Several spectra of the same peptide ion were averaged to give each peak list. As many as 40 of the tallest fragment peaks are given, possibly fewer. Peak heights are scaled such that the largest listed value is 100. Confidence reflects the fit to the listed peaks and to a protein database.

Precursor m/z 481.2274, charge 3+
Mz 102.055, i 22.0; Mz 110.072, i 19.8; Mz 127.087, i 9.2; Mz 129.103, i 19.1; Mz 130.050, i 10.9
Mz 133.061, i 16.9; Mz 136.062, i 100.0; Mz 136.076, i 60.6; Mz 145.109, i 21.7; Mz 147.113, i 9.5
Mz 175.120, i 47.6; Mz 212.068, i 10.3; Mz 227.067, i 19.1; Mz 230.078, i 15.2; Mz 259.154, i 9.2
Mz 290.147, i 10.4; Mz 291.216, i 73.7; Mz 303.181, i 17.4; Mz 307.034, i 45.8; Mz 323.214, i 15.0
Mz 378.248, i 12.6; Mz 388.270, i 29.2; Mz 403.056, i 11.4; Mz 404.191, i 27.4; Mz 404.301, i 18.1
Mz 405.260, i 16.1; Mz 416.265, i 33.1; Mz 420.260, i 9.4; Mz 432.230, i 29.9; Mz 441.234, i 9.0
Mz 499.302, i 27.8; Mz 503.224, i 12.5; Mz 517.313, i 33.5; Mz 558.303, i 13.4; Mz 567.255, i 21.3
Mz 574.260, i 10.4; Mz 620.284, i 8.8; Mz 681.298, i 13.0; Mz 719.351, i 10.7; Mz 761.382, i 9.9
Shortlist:
1. [iTRAQ4plex]-TGITEDNYNDR [secure]
Modified residues: an iTRAQ 4-plex tag on the N-terminus
Chemical formula: C56[13C]3H92N17[15N]O24
Calculated monoisotopic mass: 1440.6603 Da
Intensity explained: 41%
Order not fixed by the main ion series: T1-G2, E5-D6
Annotation:
Mz 102.055, i 22.0, annotation imm E; Mz 110.072, i 19.8, annotation unassigned; Mz 127.087, i 9.2, annotation unassigned; Mz 129.103, i 19.1, annotation unassigned; Mz 130.050, i 10.9, annotation unassigned
Mz 133.061, i 16.9, annotation unassigned; Mz 136.062, i 100.0, annotation unassigned; Mz 136.076, i 60.6, annotation imm Y; Mz 145.109, i 21.7, annotation intact tag; Mz 147.113, i 9.5, annotation unassigned
Mz 175.120, i 47.6, annotation y1; Mz 212.068, i 10.3, annotation unassigned; Mz 227.067, i 19.1, annotation unassigned; Mz 230.078, i 15.2, annotation unassigned; Mz 259.154, i 9.2, annotation unassigned
Mz 290.147, i 10.4, annotation y2; Mz 291.216, i 73.7, annotation unassigned; Mz 303.181, i 17.4, annotation b2; Mz 307.034, i 45.8, annotation unassigned; Mz 323.214, i 15.0, annotation unassigned
Mz 378.248, i 12.6, annotation unassigned; Mz 388.270, i 29.2, annotation a3; Mz 403.056, i 11.4, annotation unassigned; Mz 404.191, i 27.4, annotation y3; Mz 404.301, i 18.1, annotation unassigned
Mz 405.260, i 16.1, annotation unassigned; Mz 416.265, i 33.1, annotation b3; Mz 420.260, i 9.4, annotation unassigned; Mz 432.230, i 29.9, annotation unassigned; Mz 441.234, i 9.0, annotation unassigned
Mz 499.302, i 27.8, annotation b4-H2O; Mz 503.224, i 12.5, annotation unassigned; Mz 517.313, i 33.5, annotation b4; Mz 558.303, i 13.4, annotation unassigned; Mz 567.255, i 21.3, annotation y4
Mz 574.260, i 10.4, annotation unassigned; Mz 620.284, i 8.8, annotation unassigned; Mz 681.298, i 13.0, annotation y5; Mz 719.351, i 10.7, annotation unassigned; Mz 761.382, i 9.9, annotation b6

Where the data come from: Material from Plasmodium falciparum was analysed. Fragmented using HCD.